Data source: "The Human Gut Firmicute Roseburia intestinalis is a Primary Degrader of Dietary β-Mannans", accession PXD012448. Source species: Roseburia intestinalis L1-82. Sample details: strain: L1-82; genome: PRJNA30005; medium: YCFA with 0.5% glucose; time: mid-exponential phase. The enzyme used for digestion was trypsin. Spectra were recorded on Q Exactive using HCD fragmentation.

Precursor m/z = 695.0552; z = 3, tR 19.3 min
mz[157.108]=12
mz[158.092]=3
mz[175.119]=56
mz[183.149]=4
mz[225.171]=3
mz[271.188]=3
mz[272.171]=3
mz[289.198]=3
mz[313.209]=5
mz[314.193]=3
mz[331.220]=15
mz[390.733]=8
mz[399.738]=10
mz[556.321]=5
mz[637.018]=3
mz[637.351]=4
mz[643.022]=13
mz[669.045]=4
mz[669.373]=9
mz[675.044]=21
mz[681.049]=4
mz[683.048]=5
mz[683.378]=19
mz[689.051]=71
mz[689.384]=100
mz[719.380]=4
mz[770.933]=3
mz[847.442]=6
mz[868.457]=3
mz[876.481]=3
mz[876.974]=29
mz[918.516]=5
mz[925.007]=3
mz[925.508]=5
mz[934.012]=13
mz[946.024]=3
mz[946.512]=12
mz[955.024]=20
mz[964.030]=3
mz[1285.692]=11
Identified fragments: y1 +R 175.119, y2 +R 331.220, y6++ 399.738, y17++ 964.030, y17+++ 643.022, b6 556.321, b7 +Y 719.380, b8 +Q 847.442, b9 +V 946.512, b12 +PIE 1285.692, b14++ +VR 770.933, b16++ +PD 876.974, b17++ +R 955.024, y1-H2O 157.108, y1-NH3 158.092, y2-H2O 313.209, y2-NH3 314.193, y6-H2O++ 390.733, b16-NH3++ 868.457, b17-H2O++ 946.024, a9 918.516, prec-H2O+++ 689.051, prec-NH3+++ 689.384
Call: RIGGATYQVPIEVRPDRR, almost certain
PTMs: none; Theoretical neutral mass: 2082.1447 Da; Precursor error: -0.4 ppm; Backbone bonds with an ion: 9 of 17; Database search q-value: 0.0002; Protein match: Small ribosomal subunit protein uS7 (rpsG, C7GG89); Position in protein: 86-103; Measured neutral mass: 2082.144 Da; Order taken from the database: I2-T6, P10-E12, V13-R14, P15-D16